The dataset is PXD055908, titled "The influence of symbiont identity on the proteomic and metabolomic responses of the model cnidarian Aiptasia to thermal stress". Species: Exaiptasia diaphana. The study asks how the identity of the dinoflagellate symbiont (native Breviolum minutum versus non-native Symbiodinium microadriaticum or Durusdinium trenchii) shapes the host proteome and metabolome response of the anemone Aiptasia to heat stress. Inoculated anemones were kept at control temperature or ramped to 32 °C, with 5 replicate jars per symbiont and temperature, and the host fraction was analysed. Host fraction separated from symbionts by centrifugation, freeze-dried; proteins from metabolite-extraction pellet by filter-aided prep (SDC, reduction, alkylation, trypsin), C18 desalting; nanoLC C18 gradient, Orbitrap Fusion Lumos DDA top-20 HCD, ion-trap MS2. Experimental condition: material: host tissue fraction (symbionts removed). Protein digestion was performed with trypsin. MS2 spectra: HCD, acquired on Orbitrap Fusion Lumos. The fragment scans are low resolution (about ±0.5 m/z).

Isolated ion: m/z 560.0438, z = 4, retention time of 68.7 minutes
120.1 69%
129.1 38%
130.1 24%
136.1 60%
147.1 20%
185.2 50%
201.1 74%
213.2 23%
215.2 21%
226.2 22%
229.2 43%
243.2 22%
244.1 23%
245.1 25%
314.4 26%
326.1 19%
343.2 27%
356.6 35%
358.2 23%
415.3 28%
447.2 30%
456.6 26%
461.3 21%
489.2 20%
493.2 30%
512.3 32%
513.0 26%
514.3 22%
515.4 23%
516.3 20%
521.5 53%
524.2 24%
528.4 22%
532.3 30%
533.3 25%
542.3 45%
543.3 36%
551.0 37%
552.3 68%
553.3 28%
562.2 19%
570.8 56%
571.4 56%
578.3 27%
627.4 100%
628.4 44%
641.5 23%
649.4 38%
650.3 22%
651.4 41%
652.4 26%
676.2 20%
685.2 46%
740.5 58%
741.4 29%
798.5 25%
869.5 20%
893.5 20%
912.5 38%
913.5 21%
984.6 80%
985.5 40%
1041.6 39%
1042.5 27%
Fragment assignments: 627.4 [b5 or y11++]; 984.6 [b8]; 120.1 [imm. F]; 552.3 [y5]; 740.5 [b6]; 570.8 [y10++]; 521.5 [y9++]; 185.2 [a2 or b3++]; 685.2 [y12++]; 651.4 [y6]; 985.5 [b8 iso1]; 1041.6 [y9]; 912.5 [y8]; 129.1 [y1-H2O]; 741.4 [b6 iso1]; 415.3 [y4]; 553.3 [y5 iso1]; 1042.5 [y9 iso1]; 314.4 [b5++]; 798.5 [y7]; 213.2 [b2]; 244.1 [y2]; 226.2 [y2-H2O]; 913.5 [y8 iso1]; 147.1 [y1]; 869.5 [b7]
Likeliest peptide: VLREELEDIVENFVHNGPK
Conf.: confident, 99%
Calculated monoisotopic mass: 2236.1488 Da
Precursor error: -1.2 ppm
Intensity explained: 48%
Source protein: Class II aldolase/adducin N-terminal domain-containing protein (A0A913WXE9)
Protein positions: 54-72
Order not fixed by the main ion series: V1-L2, R3-E5, N16-G17